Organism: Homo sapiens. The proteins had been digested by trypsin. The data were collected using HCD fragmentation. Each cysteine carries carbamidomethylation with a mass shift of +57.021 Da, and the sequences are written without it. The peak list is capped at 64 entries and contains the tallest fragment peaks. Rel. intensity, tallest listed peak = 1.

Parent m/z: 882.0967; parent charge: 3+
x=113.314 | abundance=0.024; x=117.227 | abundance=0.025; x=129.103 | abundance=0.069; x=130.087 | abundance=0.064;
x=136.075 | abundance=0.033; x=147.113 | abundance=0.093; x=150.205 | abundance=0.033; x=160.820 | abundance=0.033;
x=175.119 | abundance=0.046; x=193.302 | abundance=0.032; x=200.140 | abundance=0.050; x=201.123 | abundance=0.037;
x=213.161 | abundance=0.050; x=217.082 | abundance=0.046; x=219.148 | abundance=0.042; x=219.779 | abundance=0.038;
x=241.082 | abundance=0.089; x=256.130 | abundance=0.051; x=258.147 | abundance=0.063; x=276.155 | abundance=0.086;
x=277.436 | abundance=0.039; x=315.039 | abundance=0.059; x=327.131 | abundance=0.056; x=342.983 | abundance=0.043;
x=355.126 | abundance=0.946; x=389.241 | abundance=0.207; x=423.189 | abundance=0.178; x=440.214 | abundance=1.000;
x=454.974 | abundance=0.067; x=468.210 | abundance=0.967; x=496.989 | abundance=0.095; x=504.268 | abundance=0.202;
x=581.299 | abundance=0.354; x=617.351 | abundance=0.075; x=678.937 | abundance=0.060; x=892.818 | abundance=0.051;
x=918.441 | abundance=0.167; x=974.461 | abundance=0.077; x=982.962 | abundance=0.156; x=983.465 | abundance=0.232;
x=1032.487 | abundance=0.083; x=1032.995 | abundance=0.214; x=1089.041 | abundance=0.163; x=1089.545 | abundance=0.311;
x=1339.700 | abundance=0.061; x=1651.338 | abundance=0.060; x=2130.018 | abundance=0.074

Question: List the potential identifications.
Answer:
#1 [-17.0265]-QENILVEPDTDEQRDYVIDLEK (confidence 0.99)

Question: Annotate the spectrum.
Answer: 129.103 y1-H2O, 130.087 y1-NH3, 136.075 immonium Y, 147.113 y1, 213.161 internal LV, 217.082 internal DT, 241.082 b2, 258.147 y2-H2O, 276.155 y2, 327.131 a3, 355.126 b3, 389.241 y3, 440.214 a4, 468.210 b4, 504.268 y4, 581.299 b5, 617.351 y5, 918.441 y15++, 982.962 y16++, 983.465 y16++ M+1, 1032.487 y17++, 1089.041 y18++, 1089.545 y18++ M+1

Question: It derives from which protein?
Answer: DNA replication complex GINS protein SLD5 (GINS4, Q9BRT9), residues 179 to 200.

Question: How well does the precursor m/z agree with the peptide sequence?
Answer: Referenced to the computed m/z of 882.0923, the error is +5.0 ppm.

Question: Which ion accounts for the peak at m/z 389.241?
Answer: Ion: y3. m/z: 389.241. Corresponds to the last 3 residues (LEK), charge 1+.

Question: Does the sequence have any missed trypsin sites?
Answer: Cleavage did not occur after R14; the total is 1.